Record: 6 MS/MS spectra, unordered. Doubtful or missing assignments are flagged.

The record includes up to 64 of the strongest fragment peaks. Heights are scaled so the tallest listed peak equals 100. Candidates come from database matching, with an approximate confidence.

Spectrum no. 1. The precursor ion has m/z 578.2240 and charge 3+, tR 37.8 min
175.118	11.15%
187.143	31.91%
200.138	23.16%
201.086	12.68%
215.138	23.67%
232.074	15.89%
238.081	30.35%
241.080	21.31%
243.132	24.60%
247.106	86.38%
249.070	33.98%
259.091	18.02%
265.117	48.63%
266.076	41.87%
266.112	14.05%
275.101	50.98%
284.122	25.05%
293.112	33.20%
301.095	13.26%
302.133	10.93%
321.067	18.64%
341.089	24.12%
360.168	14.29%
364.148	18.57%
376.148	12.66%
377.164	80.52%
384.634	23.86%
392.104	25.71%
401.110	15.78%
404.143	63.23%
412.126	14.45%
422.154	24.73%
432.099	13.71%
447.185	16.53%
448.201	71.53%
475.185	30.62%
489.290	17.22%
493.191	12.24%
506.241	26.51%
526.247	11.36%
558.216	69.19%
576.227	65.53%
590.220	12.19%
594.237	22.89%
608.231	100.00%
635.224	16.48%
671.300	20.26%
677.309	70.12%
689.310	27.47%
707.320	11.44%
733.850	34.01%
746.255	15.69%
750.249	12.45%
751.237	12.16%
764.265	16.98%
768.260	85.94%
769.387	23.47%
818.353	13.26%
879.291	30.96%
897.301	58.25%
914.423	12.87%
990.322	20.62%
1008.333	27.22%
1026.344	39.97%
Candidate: EYEATLEEC[+57.0215]C[+57.0215]AKDD (very strong)
Modified residues: carbamidomethylation on C9 and carbamidomethylation on C10 | Neutral mass: 1731.650 Da
Assignments:
175.118	11.15% = ?
187.143	31.91% = int. TL-CO
200.138	23.16% = int. AK
201.086	12.68% = int. EA
215.138	23.67% = int. TL
232.074	15.89% = int. C[+57.0215]A
238.081	30.35% = ?
241.080	21.31% = int. EE-H2O
243.132	24.60% = int. LE
247.106	86.38% = ?
249.070	33.98% = y2+
259.091	18.02% = int. EE
265.117	48.63% = a2+
266.076	41.87% = ?
266.112	14.05% = ?
275.101	50.98% = b2-H2O+
284.122	25.05% = int. EAT-H2O
293.112	33.20% = b2+
301.095	13.26% = ?
302.133	10.93% = int. EAT
321.067	18.64% = int. C[+57.0215]C[+57.0215]
341.089	24.12% = ?
360.168	14.29% = int. C[+57.0215]AK
364.148	18.57% = int. YEA
376.148	12.66% = ?
377.164	80.52% = y3+
384.634	23.86% = y6++
392.104	25.71% = int. C[+57.0215]C[+57.0215]A
401.110	15.78% = ?
404.143	63.23% = b3-H2O+
412.126	14.45% = ?
422.154	24.73% = b3+
432.099	13.71% = ?
447.185	16.53% = ?
448.201	71.53% = y4+
475.185	30.62% = b4-H2O+
489.290	17.22% = ?
493.191	12.24% = b4+
506.241	26.51% = ?
526.247	11.36% = ?
558.216	69.19% = ?
576.227	65.53% = b5-H2O+
590.220	12.19% = y5-H2O+
594.237	22.89% = b5+
608.231	100.00% = y5+
635.224	16.48% = ?
671.300	20.26% = ?
677.309	70.12% = ?
689.310	27.47% = b6-H2O+
707.320	11.44% = b6+
733.850	34.01% = ?
746.255	15.69% = ?
750.249	12.45% = y6-H2O+
751.237	12.16% = y6-NH3+
764.265	16.98% = ?
768.260	85.94% = y6+
769.387	23.47% = ?
818.353	13.26% = b7-H2O+
879.291	30.96% = y7-H2O+
897.301	58.25% = y7+
914.423	12.87% = ?
990.322	20.62% = ?
1008.333	27.22% = y8-H2O+
1026.344	39.97% = y8+

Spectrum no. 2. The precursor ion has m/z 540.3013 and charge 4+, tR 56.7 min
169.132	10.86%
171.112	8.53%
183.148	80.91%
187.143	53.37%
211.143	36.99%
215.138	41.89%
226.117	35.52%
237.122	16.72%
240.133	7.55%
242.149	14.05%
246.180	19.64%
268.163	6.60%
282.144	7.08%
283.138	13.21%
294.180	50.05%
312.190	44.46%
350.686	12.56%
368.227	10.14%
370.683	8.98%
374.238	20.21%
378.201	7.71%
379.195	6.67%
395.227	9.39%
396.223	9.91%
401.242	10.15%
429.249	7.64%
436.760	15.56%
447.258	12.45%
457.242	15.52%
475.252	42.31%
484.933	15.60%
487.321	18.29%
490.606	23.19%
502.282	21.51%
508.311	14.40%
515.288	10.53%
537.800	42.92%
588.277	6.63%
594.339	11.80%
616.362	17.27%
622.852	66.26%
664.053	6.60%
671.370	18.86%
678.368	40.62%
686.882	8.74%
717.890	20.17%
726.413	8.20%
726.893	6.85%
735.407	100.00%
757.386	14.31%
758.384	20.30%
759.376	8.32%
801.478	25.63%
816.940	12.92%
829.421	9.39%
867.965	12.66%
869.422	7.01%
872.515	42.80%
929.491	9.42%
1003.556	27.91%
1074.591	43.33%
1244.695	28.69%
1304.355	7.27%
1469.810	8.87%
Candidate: LTPITYPQGLAMAK[+57.0215]EIGAVK (strong)
Modified residues: carbamidomethylation on K14 | Neutral mass: 2157.176 Da
Assignments:
169.132	10.86% = ?
171.112	8.53% = int. GL
183.148	80.91% = int. PI-CO
187.143	53.37% = a2+
211.143	36.99% = int. PI
215.138	41.89% = b2+
226.117	35.52% = int. PQ
237.122	16.72% = ?
240.133	7.55% = ?
242.149	14.05% = int. GLA
246.180	19.64% = y2+
268.163	6.60% = ?
282.144	7.08% = ?
283.138	13.21% = int. PQG
294.180	50.05% = b3-H2O+
312.190	44.46% = b3+
350.686	12.56% = ?
368.227	10.14% = ?
370.683	8.98% = ?
374.238	20.21% = y4+
378.201	7.71% = int. ITY
379.195	6.67% = ?
395.227	9.39% = ?
396.223	9.91% = int. PQGL
401.242	10.15% = y7++
429.249	7.64% = ?
436.760	15.56% = y8++
447.258	12.45% = ?
457.242	15.52% = ?
475.252	42.31% = int. PITY
484.933	15.60% = ?
487.321	18.29% = y5+
490.606	23.19% = y14+++
502.282	21.51% = y9++
508.311	14.40% = b5-H2O+
515.288	10.53% = ?
537.800	42.92% = y10++
588.277	6.63% = ?
594.339	11.80% = y11++
616.362	17.27% = y6+
622.852	66.26% = y12++
664.053	6.60% = ?
671.370	18.86% = b6-H2O+
678.368	40.62% = y13-NH3++
686.882	8.74% = y13++
717.890	20.17% = ?
726.413	8.20% = ?
726.893	6.85% = y14-NH3++
735.407	100.00% = y14++
757.386	14.31% = ?
758.384	20.30% = ?
759.376	8.32% = ?
801.478	25.63% = y7+
816.940	12.92% = y15++
829.421	9.39% = ?
867.965	12.66% = ?
869.422	7.01% = ?
872.515	42.80% = y8+
929.491	9.42% = ?
1003.556	27.91% = y9+
1074.591	43.33% = y10+
1244.695	28.69% = y12+
1304.355	7.27% = ?
1469.810	8.87% = y14+

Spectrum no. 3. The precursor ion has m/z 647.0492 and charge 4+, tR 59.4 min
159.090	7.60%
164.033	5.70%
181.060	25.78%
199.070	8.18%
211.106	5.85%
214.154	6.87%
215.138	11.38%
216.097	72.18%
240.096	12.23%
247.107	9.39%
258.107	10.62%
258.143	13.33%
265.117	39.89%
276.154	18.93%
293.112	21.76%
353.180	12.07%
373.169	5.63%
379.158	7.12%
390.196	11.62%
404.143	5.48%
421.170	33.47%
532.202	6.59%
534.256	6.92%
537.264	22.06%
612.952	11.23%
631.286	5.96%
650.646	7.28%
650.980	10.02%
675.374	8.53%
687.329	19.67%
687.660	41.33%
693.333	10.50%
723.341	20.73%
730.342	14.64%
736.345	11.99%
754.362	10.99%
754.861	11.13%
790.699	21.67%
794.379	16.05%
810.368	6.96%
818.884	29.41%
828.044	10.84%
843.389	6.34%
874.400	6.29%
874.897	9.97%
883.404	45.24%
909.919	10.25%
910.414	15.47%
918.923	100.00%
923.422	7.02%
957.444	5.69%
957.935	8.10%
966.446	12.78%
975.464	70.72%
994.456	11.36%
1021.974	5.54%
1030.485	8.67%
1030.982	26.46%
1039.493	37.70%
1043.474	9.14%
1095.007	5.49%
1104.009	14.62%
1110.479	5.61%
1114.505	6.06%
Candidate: SQYEQLAEQ[+0.9840]NRKDAEAWFNEK (moderate); SQYEQLAEQN[+0.9840]RKDAEAWFNEK (very weak)
Localization is not certain.
Neutral mass: 2584.168 Da
Assignments, assuming the first:
159.090	7.60% = imm(W)
164.033	5.70% = ?
181.060	25.78% = ?
199.070	8.18% = b2-NH3+
211.106	5.85% = ?
214.154	6.87% = ?
215.138	11.38% = ?
216.097	72.18% = b2+
240.096	12.23% = int. EQ-H2O
247.107	9.39% = ?
258.107	10.62% = int. EQ
258.143	13.33% = y2-H2O+
265.117	39.89% = int. YE-CO
276.154	18.93% = y2+
293.112	21.76% = int. YE
353.180	12.07% = ?
373.169	5.63% = y3-NH3+
379.158	7.12% = b3+
390.196	11.62% = y3+
404.143	5.48% = ?
421.170	33.47% = int. QYE
532.202	6.59% = ?
534.256	6.92% = int. YEQL
537.264	22.06% = y4+
612.952	11.23% = y15+++
631.286	5.96% = ?
650.646	7.28% = y16+++
650.980	10.02% = y16+++ isotope
675.374	8.53% = ?
687.329	19.67% = ?
687.660	41.33% = ?
693.333	10.50% = y17+++
723.341	20.73% = y5+
730.342	14.64% = b12-NH3++
736.345	11.99% = y18+++
754.362	10.99% = y12++
754.861	11.13% = y12++ isotope
790.699	21.67% = y19+++
794.379	16.05% = y6+
810.368	6.96% = y13-NH3++
818.884	29.41% = y13++
828.044	10.84% = ?
843.389	6.34% = ?
874.400	6.29% = y14-H2O++
874.897	9.97% = y14-NH3++
883.404	45.24% = y14++
909.919	10.25% = y15-H2O++
910.414	15.47% = y15-NH3++
918.923	100.00% = y15++
923.422	7.02% = y7+
957.444	5.69% = ?
957.935	8.10% = ?
966.446	12.78% = ?
975.464	70.72% = y16++
994.456	11.36% = y8+
1021.974	5.54% = ?
1030.485	8.67% = y17-H2O++
1030.982	26.46% = y17-NH3++
1039.493	37.70% = y17++
1043.474	9.14% = ?
1095.007	5.49% = y18-H2O++
1104.009	14.62% = y18++
1110.479	5.61% = ?
1114.505	6.06% = ?

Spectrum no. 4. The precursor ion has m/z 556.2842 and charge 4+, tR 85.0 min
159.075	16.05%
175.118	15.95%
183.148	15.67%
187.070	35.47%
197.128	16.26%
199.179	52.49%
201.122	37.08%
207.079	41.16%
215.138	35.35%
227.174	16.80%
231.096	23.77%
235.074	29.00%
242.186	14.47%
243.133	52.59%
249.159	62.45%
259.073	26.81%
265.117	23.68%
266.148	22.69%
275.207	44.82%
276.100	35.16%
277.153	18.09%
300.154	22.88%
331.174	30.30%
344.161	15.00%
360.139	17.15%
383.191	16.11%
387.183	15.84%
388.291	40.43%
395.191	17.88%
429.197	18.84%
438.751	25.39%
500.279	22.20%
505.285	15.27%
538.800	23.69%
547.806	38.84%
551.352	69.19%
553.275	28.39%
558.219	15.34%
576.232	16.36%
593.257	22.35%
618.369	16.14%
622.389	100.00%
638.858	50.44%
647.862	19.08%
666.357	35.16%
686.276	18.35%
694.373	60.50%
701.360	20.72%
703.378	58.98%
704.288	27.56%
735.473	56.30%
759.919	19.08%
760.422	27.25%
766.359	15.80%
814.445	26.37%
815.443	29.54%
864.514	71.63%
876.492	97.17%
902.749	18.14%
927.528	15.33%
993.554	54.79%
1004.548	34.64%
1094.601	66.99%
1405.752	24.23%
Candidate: ADLEM[+15.9949]QIES[-18.0106]LTEELAYLKK (moderate); ADLEM[+15.9949]QIE[-18.0106]SLTEELAYLKK (very weak)
Localization is not certain.
Neutral mass: 2221.108 Da
Assignments, assuming the first:
159.075	16.05% = a2+
175.118	15.95% = ?
183.148	15.67% = ?
187.070	35.47% = b2+
197.128	16.26% = int. LT-H2O
199.179	52.49% = ?
201.122	37.08% = ?
207.079	41.16% = ?
215.138	35.35% = int. LT
227.174	16.80% = ?
231.096	23.77% = int. TE
235.074	29.00% = ?
242.186	14.47% = int. LK
243.133	52.59% = int. LE
249.159	62.45% = int. YL-CO
259.073	26.81% = ?
265.117	23.68% = ?
266.148	22.69% = ?
275.207	44.82% = y2+
276.100	35.16% = int. M[+15.9949]Q
277.153	18.09% = int. YL
300.154	22.88% = b3+
331.174	30.30% = ?
344.161	15.00% = ?
360.139	17.15% = int. TEE
383.191	16.11% = ?
387.183	15.84% = ?
388.291	40.43% = y3+
395.191	17.88% = ?
429.197	18.84% = b4+
438.751	25.39% = ?
500.279	22.20% = ?
505.285	15.27% = ?
538.800	23.69% = y9-H2O++
547.806	38.84% = y9++
551.352	69.19% = y4+
553.275	28.39% = ?
558.219	15.34% = b5-H2O+
576.232	16.36% = b5+
593.257	22.35% = ?
618.369	16.14% = ?
622.389	100.00% = y5+
638.858	50.44% = y11++
647.862	19.08% = ?
666.357	35.16% = ?
686.276	18.35% = b6-H2O+
694.373	60.50% = y12-H2O++
701.360	20.72% = ?
703.378	58.98% = y12++
704.288	27.56% = b6+
735.473	56.30% = y6+
759.919	19.08% = y13++
760.422	27.25% = y13++ isotope
766.359	15.80% = ?
814.445	26.37% = ?
815.443	29.54% = y14-NH3++
864.514	71.63% = y7+
876.492	97.17% = ?
902.749	18.14% = ?
927.528	15.33% = ?
993.554	54.79% = y8+
1004.548	34.64% = ?
1094.601	66.99% = y9+
1405.752	24.23% = y12+

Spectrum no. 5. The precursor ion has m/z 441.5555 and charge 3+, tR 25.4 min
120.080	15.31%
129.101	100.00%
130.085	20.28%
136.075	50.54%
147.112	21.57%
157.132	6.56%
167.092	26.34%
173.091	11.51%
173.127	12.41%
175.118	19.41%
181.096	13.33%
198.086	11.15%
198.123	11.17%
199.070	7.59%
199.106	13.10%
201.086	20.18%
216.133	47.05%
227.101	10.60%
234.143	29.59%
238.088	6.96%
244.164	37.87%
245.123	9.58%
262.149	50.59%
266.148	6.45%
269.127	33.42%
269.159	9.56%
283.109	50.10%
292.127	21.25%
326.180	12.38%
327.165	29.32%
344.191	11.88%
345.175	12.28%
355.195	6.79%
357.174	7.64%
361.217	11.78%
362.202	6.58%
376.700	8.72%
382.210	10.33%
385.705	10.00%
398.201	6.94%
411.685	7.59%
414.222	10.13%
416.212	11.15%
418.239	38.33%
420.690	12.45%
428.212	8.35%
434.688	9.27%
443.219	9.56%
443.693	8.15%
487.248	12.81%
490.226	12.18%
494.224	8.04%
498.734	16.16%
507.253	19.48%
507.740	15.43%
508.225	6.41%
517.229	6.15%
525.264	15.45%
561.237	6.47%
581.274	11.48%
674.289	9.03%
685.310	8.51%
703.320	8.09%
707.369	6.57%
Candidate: no reliable match
Neutral mass: 1321.645 Da

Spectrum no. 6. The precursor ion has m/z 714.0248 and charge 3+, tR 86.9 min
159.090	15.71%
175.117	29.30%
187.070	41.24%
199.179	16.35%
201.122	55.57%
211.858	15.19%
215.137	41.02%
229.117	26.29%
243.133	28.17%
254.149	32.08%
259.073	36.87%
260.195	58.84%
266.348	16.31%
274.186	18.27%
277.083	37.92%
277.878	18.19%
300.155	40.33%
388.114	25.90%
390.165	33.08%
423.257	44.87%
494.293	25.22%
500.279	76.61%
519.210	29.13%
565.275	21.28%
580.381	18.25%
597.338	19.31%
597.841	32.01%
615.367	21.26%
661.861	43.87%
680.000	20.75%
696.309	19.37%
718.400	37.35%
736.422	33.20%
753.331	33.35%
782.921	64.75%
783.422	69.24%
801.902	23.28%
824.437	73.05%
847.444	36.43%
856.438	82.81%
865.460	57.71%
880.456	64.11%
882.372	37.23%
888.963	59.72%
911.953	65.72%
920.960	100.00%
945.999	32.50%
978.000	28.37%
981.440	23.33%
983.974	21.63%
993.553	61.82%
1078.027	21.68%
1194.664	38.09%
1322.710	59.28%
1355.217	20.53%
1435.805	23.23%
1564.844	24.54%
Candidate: ADLEM[+15.9949]Q[+0.9840]IESLKEELAYLK (very strong)
Modified residues: oxidation on M5 and deamidation on Q6 | Neutral mass: 2139.053 Da
Assignments:
159.090	15.71% = ?
175.117	29.30% = ?
187.070	41.24% = b2+
199.179	16.35% = ?
201.122	55.57% = int. SL
211.858	15.19% = ?
215.137	41.02% = int. LE-CO
229.117	26.29% = int. DL
243.133	28.17% = int. LE
254.149	32.08% = ?
259.073	36.87% = int. EM[+15.9949]-H2O
260.195	58.84% = y2+
266.348	16.31% = ?
274.186	18.27% = ?
277.083	37.92% = int. EM[+15.9949]
277.878	18.19% = ?
300.155	40.33% = b3+
388.114	25.90% = ?
390.165	33.08% = int. LEM[+15.9949]
423.257	44.87% = y3+
494.293	25.22% = y4+
500.279	76.61% = ?
519.210	29.13% = int. LEM[+15.9949]Q[+0.9840]
565.275	21.28% = ?
580.381	18.25% = ?
597.338	19.31% = y10++
597.841	32.01% = ?
615.367	21.26% = ?
661.861	43.87% = y11++
680.000	20.75% = ?
696.309	19.37% = ?
718.400	37.35% = y12++
736.422	33.20% = y6+
753.331	33.35% = ?
782.921	64.75% = y13++
783.422	69.24% = y13++ isotope
801.902	23.28% = ?
824.437	73.05% = y14-CH4SO++
847.444	36.43% = y7-H2O+
856.438	82.81% = y14++
865.460	57.71% = y7+
880.456	64.11% = ?
882.372	37.23% = ?
888.963	59.72% = y15-CH4SO++
911.953	65.72% = y15-H2O++
920.960	100.00% = y15++
945.999	32.50% = ?
978.000	28.37% = ?
981.440	23.33% = ?
983.974	21.63% = ?
993.553	61.82% = y8+
1078.027	21.68% = ?
1194.664	38.09% = ?
1322.710	59.28% = y11+
1355.217	20.53% = ?
1435.805	23.23% = y12+
1564.844	24.54% = y13+

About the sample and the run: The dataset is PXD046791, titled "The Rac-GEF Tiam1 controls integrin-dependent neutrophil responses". Sample organism: Mus musculus. Sample conditions: material: neutrophils; treatment: fMLP; bait GST-Rac1-G15A; extract: GST-Rac1-G15A pull-down, high-pH reversed-phase fractions. The digest was prepared with trypsin. The instrument in this experiment was Orbitrap Fusion Lumos; ions were fragmented by HCD.